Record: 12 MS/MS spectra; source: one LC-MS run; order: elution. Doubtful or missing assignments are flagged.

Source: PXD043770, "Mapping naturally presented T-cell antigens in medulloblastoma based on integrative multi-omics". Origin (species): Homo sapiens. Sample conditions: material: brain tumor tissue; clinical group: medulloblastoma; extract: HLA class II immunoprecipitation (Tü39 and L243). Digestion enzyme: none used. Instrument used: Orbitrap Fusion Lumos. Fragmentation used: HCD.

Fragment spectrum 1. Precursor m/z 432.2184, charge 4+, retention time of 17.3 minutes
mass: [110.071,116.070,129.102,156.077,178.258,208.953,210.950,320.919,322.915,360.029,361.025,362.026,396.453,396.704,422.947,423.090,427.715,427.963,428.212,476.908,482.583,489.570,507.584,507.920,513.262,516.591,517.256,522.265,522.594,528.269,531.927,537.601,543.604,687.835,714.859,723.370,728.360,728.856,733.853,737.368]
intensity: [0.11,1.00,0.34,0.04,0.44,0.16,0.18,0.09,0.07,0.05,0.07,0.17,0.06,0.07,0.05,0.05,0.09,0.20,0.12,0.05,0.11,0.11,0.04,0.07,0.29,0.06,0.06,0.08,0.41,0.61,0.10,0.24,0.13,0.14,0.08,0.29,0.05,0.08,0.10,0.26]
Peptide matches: none found

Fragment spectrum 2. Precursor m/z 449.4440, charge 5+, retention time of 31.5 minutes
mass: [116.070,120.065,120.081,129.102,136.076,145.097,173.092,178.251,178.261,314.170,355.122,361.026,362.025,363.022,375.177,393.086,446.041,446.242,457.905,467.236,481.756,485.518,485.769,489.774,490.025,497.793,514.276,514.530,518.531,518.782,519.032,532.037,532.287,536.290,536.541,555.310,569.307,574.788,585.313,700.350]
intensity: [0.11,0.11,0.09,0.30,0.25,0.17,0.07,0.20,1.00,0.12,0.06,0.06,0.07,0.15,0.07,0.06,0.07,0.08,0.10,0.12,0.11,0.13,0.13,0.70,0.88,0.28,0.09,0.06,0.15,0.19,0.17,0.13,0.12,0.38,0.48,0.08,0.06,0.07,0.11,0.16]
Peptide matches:
1. TADHRFLRHDGRLVARPEP	90%
Fragment ions:
* 116.070 = y1
* 120.081 = immonium F
* 145.097 = a2
* 173.092 = b2
* 446.041 = p-NH3^5
* 446.242 = p-NH3^5 13C
* 497.793 = y9^2
* 555.310 = y10^2
* 569.307 = y5

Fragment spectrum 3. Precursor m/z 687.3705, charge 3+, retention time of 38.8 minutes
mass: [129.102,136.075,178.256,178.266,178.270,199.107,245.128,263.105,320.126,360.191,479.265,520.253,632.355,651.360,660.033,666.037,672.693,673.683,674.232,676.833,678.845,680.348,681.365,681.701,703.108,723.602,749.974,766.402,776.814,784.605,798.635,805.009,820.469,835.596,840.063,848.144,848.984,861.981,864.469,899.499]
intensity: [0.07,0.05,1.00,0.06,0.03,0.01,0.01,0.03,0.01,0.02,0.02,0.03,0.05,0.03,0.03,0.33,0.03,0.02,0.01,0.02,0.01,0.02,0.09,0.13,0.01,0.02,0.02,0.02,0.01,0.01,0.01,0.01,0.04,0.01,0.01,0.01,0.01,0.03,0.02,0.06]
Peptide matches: no confident match

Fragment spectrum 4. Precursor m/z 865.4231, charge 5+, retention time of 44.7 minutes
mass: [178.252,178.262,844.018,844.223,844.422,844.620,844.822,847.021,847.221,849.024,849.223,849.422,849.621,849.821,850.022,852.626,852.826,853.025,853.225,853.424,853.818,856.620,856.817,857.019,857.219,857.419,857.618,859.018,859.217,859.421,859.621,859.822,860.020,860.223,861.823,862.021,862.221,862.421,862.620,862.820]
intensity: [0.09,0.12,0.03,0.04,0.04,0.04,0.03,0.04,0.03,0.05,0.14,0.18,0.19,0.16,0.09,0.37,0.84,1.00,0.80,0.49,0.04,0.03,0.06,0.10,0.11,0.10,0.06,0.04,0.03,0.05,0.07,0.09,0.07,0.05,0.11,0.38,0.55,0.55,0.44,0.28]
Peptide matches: unidentified

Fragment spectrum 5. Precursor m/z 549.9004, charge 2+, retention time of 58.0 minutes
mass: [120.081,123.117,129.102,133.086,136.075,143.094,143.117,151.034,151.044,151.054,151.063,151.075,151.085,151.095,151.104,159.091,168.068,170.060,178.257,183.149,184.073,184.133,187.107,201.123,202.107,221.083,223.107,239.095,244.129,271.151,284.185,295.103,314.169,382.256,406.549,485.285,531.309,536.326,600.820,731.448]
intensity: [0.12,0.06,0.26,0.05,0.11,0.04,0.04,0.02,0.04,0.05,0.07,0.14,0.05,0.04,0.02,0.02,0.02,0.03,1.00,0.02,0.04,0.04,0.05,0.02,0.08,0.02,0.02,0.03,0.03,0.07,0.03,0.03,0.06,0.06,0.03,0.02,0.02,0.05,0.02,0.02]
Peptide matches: no reliable match

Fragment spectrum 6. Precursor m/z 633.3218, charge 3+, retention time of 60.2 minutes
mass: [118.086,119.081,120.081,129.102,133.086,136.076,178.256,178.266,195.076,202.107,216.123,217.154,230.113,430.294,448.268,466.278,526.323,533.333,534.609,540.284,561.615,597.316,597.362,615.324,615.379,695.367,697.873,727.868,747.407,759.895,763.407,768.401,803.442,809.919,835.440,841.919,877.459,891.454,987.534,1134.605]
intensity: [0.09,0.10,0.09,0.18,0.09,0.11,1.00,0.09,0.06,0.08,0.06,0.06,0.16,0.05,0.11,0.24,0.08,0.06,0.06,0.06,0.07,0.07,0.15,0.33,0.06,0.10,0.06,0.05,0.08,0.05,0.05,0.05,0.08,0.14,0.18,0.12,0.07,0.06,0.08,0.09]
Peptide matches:
1. KSATYRQHAQPPKPSSD	60%
2. other	40%
Fragment ions:
* 136.076 = immonium Y
* 561.615 = y15^3
* 747.407 = b13^2
* 835.440 = b7
* 841.919 = y15^2

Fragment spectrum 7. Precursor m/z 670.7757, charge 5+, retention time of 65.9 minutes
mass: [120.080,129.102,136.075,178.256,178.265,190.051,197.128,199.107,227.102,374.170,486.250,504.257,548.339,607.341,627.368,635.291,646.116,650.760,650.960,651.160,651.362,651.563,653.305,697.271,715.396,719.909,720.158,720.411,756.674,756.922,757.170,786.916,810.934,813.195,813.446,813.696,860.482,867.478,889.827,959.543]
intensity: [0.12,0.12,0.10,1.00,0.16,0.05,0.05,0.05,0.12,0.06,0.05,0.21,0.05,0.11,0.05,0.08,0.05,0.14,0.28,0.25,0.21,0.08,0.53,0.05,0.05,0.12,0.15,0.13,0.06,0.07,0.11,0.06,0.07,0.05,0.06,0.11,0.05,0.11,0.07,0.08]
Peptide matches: unidentified

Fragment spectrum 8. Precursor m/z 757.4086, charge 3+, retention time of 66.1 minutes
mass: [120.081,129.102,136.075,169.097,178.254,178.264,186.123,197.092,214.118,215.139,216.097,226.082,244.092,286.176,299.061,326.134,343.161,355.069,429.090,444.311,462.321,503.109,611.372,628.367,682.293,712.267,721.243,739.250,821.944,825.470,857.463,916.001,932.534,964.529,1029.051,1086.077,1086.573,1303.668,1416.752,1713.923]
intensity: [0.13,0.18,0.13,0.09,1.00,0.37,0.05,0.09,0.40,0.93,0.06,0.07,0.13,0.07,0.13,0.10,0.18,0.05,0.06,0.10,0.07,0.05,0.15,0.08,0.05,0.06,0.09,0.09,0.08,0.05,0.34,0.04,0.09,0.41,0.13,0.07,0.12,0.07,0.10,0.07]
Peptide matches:
1. VNEPSILEM[+15.9949]SRGVKLTDVAPV	90%
Fragment ions:
* 186.123 = a2
* 197.092 = b2-NH3
* 214.118 = b2
* 215.139 = y2
* 286.176 = y3
* 326.134 = b3-NH3
* 343.161 = b3
* 825.470 = y8-NH3
* 916.001 = y17^2
* 932.534 = y18-CH4SO^2
* 964.529 = y18^2
* 1029.051 = y19^2
* 1086.077 = y20^2
* 1086.573 = y20^2 13C

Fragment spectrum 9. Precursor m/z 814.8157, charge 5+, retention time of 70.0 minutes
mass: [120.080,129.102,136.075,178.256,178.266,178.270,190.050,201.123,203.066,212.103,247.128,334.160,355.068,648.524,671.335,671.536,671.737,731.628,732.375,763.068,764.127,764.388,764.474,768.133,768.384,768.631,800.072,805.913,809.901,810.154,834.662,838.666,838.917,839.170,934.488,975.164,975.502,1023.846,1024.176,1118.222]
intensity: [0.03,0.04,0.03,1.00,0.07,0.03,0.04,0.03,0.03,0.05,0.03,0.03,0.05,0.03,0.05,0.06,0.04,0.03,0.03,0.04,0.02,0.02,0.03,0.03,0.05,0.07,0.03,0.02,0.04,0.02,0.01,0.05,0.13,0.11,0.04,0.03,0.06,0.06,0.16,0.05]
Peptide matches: no confident match

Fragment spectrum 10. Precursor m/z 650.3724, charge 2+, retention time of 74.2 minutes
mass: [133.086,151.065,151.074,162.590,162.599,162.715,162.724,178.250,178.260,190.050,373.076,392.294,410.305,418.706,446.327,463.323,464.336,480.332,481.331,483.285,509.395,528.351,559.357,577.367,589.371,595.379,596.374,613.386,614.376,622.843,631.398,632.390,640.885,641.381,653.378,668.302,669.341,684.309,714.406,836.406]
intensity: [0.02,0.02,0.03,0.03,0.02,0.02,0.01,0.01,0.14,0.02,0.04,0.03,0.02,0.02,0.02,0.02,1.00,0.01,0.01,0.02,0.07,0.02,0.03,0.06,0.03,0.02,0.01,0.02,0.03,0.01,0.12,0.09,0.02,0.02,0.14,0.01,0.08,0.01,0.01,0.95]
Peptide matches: no confident match

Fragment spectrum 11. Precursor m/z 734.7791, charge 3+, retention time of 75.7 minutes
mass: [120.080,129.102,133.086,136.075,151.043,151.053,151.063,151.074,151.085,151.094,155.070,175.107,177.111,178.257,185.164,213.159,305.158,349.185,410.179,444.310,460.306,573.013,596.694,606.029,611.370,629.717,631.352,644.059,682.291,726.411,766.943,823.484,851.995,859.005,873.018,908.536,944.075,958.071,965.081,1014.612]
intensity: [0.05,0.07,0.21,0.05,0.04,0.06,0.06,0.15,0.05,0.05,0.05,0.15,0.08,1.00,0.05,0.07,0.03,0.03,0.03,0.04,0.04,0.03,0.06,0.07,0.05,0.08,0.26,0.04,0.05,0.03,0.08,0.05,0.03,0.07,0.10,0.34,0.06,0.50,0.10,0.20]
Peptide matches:
1. [-17.0265]-QLPQKSILERKEVLVAVIVG	90%
Fragment ions:
* 175.107 = y2
* 766.943 = b13^2
* 823.484 = b14^2
* 873.018 = b15^2
* 908.536 = b16^2
* 958.071 = b17^2
* 1014.612 = b18^2

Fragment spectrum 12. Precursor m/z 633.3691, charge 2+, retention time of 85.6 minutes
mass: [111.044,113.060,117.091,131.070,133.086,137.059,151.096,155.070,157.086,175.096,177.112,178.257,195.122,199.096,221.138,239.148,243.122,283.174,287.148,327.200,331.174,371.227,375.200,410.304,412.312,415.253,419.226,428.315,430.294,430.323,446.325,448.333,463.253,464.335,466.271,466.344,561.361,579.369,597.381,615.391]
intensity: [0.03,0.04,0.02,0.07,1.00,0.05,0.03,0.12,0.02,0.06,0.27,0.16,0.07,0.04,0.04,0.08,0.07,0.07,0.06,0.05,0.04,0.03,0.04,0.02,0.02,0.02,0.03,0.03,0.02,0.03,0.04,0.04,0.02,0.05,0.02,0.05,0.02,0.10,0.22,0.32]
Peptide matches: no confident match